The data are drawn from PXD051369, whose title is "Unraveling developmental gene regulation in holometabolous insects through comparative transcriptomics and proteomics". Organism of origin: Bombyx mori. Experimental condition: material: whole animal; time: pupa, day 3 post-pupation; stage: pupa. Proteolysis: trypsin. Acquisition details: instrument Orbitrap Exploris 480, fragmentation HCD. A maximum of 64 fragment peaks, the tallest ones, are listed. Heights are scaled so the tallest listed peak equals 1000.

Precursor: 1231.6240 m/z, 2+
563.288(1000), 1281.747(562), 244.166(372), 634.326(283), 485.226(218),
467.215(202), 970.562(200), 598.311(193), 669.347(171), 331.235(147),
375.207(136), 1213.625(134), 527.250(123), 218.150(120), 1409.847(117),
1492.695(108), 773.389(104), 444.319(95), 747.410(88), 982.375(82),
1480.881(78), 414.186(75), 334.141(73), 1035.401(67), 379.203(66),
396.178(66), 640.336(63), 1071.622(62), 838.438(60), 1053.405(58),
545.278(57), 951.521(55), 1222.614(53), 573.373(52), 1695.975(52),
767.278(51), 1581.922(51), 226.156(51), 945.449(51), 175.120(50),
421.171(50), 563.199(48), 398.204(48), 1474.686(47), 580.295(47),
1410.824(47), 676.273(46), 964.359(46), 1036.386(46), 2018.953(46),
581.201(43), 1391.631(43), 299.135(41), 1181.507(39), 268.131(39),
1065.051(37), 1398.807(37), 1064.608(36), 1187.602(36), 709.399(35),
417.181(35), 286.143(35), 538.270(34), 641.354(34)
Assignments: 218.150 = y(2), 268.131 = int(TPS-H2O), 286.143 = int(TPS), 299.135 = int(PSN), 331.235 = y(3), 334.141 = b(3), 398.204 = int(PSNV), 421.171 = b(4), 444.319 = y(4), 527.250 = int(PSNVE), 563.199 = b(5)-H2O, 581.201 = b(5), 640.336 = int(PSNVEI), 767.278 = b(6), 945.449 = b(17)++, 964.359 = b(8)-H2O, 970.562 = y(9), 982.375 = b(8), 1035.401 = b(9)-H2O, 1036.386 = b(9)-NH3, 1053.405 = b(9), 1065.051 = y(19)++, 1071.622 = y(10), 1181.507 = b(10), 1222.614 = p-H2O++, 1281.747 = y(12), 1391.631 = b(12), 1409.847 = y(13), 1474.686 = b(13)-H2O, 1480.881 = y(14), 1492.695 = b(13), 1581.922 = y(15), 1695.975 = y(16), 2018.953 = b(18)
Best candidate: DAFSC(+57.02)WNTAKPLTPSNVEILAK (99%)
Molecular formula: C110H172N28O34S
Precursor mass error: +0.9 ppm
Share of listed intensity explained: 43%
Bond coverage: 14 of 21
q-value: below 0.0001